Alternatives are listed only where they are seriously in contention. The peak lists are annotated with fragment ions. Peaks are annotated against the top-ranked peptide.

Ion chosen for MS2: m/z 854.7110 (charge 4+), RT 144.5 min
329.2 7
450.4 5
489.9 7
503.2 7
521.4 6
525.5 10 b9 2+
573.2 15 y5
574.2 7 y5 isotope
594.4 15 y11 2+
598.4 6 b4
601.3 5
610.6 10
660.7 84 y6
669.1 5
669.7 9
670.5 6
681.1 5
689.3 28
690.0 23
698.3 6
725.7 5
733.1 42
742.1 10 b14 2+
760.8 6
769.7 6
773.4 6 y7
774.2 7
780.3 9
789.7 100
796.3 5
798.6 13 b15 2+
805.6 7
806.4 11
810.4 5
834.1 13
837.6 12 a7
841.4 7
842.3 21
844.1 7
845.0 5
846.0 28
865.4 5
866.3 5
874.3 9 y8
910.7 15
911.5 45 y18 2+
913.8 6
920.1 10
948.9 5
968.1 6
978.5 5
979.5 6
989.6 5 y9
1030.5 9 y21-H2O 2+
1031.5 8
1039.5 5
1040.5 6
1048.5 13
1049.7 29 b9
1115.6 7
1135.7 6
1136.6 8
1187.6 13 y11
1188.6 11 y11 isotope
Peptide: (tmt)-VPTAAPVLASTTGSLLPPGPTAPTDTISPEDGR (prob. 0.99)
Modified residues: a TMT 6/10/11-plex tag on the N-terminus | Chemical formula: C147[13C]4H248N37[15N]O51 | Theoretical neutral mass: 3414.8085 Da | Precursor mass error: +1.9 ppm | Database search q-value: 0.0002 | Neutral mass: 3414.815 Da | Stretches of unproven order: V1-A4, A5-A9, S10-S14, L16-A22, P23-T24, P29-R33

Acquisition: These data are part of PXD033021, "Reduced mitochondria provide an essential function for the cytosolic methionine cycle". Sample organism: Paratrimastix pyriformis. Experimental condition: material: cells; tmt channels: differential centrifugation subcellular fractions (LOPIT). Peptides were generated by digestion with trypsin. Fragmentation was carried out by CID, with Orbitrap Fusion as the instrument. Fragment tolerance: 0.5 m/z.